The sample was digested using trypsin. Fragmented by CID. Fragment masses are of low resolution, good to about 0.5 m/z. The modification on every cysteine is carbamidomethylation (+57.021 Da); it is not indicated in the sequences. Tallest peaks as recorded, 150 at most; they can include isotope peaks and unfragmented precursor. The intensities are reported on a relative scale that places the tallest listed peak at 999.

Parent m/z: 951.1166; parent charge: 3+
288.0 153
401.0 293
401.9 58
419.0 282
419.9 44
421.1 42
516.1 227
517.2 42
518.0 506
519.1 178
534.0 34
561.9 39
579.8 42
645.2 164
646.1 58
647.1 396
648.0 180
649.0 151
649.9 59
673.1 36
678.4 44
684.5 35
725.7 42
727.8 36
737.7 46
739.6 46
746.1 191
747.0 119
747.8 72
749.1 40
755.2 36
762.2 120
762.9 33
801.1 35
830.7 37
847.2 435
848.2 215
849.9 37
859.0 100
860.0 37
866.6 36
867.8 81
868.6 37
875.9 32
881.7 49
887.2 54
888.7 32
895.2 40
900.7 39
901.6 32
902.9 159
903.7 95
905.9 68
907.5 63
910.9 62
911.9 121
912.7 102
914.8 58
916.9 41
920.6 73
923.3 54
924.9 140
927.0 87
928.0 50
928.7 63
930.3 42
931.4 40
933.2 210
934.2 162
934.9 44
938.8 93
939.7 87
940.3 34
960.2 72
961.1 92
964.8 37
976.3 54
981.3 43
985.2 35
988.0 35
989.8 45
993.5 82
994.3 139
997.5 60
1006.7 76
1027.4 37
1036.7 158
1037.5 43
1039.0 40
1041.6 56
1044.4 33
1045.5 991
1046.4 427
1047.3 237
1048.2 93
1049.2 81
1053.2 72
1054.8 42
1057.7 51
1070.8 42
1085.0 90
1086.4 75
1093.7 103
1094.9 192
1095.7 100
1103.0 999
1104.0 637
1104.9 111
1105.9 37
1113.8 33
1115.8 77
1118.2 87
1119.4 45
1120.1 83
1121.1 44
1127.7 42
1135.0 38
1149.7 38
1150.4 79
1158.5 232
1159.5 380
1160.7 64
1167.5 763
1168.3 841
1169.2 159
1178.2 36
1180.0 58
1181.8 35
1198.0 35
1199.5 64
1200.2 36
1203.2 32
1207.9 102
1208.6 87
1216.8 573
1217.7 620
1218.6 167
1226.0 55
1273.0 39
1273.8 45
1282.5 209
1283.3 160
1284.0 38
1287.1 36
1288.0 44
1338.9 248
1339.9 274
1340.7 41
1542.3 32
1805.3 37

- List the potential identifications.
  [+42.0106]-ASSMVEDPNFQEDQLASLTTEDIIR
Probability correct: 99%

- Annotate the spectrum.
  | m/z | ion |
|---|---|
| 288.0 | y2 |
| 401.0 | y3 |
| 401.9 | y3 iso1 |
| 419.0 | b4 |
| 419.9 | b4 iso1 |
| 516.1 | y4 |
| 517.2 | y4 iso1 |
| 518.0 | b5 |
| 519.1 | b5 iso1 |
| 645.2 | y5 |
| 646.1 | y5 iso1 |
| 647.1 | b6 |
| 648.0 | b6 iso1 |
| 746.1 | y6 |
| 747.0 | y6 iso1 |
| 762.2 | b7 |
| 847.2 | y7 |
| 848.2 | y7 iso1 |
| 859.0 | b8 |
| 860.0 | b8 iso1 |
| 902.9 | b16^2 |
| 960.2 | y8 |
| 1045.5 | y18^2 |
| 1053.2 | b19^2 |
| 1094.9 | b20-18^2 |
| 1103.0 | y19^2 |
| 1120.1 | b10 |
| 1121.1 | b10 iso1 |
| 1159.5 | b21-18^2 |
| 1167.5 | y20^2 |
| 1168.3 | b21^2 |
| 1207.9 | y21-18^2 |
| 1216.8 | y21^2 or b22-18^2 |
| 1282.5 | b23^2 or y22^2 |
| 1338.9 | b24^2 |

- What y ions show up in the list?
  y2, y3, y4, y5, y6, y7, y8, y18, y19 and y20.

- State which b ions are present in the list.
  b4, b5, b6, b7, b8, b10, b16, b19, b21 and b24.

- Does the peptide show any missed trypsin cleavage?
  No missed sites.